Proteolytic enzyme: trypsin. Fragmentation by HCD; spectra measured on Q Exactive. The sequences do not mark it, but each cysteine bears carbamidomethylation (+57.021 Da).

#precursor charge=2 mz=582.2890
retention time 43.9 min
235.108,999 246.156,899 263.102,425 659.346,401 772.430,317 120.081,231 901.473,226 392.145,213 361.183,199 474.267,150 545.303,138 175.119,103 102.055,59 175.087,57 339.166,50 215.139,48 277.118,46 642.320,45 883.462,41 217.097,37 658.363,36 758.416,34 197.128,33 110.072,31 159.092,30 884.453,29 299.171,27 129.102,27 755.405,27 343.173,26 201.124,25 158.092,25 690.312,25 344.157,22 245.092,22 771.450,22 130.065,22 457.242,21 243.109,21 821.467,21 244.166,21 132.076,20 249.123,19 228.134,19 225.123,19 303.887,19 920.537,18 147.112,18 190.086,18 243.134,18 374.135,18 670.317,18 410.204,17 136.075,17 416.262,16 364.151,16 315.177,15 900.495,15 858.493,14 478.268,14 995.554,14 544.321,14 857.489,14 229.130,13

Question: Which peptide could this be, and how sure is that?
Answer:
#1 DFELNALN[Deamidated]AR 99%

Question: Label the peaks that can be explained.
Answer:
Imm-E 102.055
Imm-F 120.081
y(1)-NH3 158.092
y(1) 175.119
internal EL-CO 215.139
internal EL-H2O 225.123
internal LN 228.134
y(2)-NH3 229.130
a(2) 235.108
internal EL 243.134
b(2)-H2O 245.092
y(2) 246.156
internal FE-CO 249.123
b(2) 263.102
internal FE 277.118
internal LNA 299.171
y(3)-H2O 343.173
y(3)-NH3 344.157
y(3) 361.183
a(3) 364.151
b(3)-H2O 374.135
b(3) 392.145
y(4)-NH3 457.242
y(4) 474.267
y(5) 545.303
y(6)-NH3 642.320
y(6) 659.346
b(6) 690.312
y(7)-NH3 755.405
y(7) 772.430
y(8)-H2O 883.462
y(8)-NH3 884.453
y(8) 901.473